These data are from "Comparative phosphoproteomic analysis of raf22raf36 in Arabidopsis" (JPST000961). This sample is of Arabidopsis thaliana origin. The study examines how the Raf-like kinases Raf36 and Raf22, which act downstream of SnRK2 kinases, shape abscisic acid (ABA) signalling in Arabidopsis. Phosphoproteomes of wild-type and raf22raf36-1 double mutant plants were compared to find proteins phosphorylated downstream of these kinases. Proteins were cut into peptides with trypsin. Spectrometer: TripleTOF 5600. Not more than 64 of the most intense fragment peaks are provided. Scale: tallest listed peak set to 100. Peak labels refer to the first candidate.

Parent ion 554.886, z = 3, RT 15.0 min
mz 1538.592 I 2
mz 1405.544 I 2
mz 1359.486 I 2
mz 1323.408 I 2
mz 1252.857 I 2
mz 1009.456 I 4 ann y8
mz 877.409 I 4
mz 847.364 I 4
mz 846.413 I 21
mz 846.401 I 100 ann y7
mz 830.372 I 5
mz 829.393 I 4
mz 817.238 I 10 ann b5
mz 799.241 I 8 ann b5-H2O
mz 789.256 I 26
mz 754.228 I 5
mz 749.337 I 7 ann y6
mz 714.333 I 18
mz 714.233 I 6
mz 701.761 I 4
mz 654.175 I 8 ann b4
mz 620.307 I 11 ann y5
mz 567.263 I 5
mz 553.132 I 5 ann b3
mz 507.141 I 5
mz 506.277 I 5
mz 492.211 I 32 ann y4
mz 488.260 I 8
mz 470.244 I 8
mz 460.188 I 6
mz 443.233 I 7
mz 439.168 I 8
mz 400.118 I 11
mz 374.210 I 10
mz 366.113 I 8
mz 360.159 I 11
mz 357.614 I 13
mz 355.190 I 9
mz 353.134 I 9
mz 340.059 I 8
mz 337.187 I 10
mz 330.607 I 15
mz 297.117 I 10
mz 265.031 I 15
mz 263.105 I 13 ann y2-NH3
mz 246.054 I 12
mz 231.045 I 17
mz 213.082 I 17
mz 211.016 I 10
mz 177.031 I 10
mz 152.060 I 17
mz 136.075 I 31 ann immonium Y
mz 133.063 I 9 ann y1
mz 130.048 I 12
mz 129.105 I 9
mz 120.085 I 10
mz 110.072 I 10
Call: SGC[Glutathione]TYPEKPDFN, fairly confident, 85%
Molecular formula: C69H99N17O27S2
Explained intensity: 37%
Bond coverage: 7 of 11
Order not shown by the fragments: S1-C3, P9-F11